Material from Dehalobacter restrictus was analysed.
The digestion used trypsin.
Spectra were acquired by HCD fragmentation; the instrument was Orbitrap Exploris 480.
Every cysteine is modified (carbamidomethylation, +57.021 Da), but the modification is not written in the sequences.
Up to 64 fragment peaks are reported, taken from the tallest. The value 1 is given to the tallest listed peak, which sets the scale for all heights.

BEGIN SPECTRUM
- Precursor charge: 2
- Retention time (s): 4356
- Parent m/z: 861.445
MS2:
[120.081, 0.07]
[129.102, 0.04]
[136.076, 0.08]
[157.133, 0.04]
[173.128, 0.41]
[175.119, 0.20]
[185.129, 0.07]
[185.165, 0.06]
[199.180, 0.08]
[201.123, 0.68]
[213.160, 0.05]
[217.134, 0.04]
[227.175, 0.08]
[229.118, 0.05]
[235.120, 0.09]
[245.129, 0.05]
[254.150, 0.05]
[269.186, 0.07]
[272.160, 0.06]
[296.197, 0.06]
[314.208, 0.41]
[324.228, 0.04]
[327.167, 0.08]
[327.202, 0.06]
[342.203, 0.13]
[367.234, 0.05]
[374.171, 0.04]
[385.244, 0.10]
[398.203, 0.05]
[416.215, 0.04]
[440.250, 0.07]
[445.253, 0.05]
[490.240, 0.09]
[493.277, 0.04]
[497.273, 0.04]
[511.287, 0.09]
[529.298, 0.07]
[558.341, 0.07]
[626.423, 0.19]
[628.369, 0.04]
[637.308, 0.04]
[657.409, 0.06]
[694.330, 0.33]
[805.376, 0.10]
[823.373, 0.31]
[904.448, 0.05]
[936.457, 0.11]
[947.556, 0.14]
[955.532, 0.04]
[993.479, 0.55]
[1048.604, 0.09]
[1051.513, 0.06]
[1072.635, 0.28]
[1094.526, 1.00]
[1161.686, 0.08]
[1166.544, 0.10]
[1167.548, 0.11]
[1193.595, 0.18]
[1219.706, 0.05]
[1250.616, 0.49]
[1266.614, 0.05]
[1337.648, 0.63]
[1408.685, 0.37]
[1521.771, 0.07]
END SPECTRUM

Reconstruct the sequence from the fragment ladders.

The precursor m/z of 861.445 at charge 2+ translates to a neutral mass of 1720.875 Da.

Beginning at water plus a proton (19.018), read the y ions from the C-terminus:
y1 175.119: +156.101 = R
y3 490.240: +315.121 = tentatively E + W, order unknown
y4 637.308: +147.068 = F
y5 694.330: +57.022 = G
y6 823.373: +129.043 = E
y7 936.457: +113.084 = L/I
y8 993.479: +57.022 = G
y9 1094.526: +101.047 = T
y10 1193.595: +99.069 = V
y11 1250.616: +57.021 = G
y12 1337.648: +87.032 = S
y13 1408.685: +71.037 = A
y14 1521.771: +113.086 = L/I
Last y ion to whole peptide (MH+): 200.11 = tentatively L/I + S, or T + V, order unknown

For the b series, read from the N-terminus and start from a proton (1.007):
b2 201.123: +200.116 = tentatively L/I + S, or T + V, order unknown
b3 314.208: +113.085 = L/I
b4 385.244: +71.036 = A
b6 529.298: +144.054 = tentatively G + S, order unknown
b7 628.369: +99.071 = V

These steps get as far as [200.116]LASGVTGLEGF[315.121]R, leaving the gaps open. Any L could be I.

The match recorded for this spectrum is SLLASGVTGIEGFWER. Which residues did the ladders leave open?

SL accounts for the 200.116 gap (calc. 200.116).
WE accounts for the 315.121 gap (calc. 315.122).
Whole peptide: calculated 1720.878 Da, measured 1720.875.

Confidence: 0.99
Assigned peaks: 1094.526 -> y9 | 201.123 -> b2 | 1337.648 -> y12 | 993.479 -> y8 | 1250.616 -> y11 | 314.208 -> b3 | 173.128 -> a2 | 1408.685 -> y13 | 694.330 -> y5 | 823.373 -> y6 | 175.119 -> y1 | 1193.595 -> y10 | 936.457 -> y7 | 385.244 -> b4 | 511.287 -> b6-H2O | 490.240 -> y3 | 199.180 -> internal LL-CO | 227.175 -> internal LL | 120.081 -> Imm-F | 185.129 -> internal LA | 529.298 -> b6 | 1521.771 -> y14 | 296.197 -> b3-H2O | 272.160 -> internal LAS | 367.234 -> b4-H2O | 254.150 -> internal LAS-H2O | 157.133 -> internal LA-CO | 637.308 -> y4 | 628.369 -> b7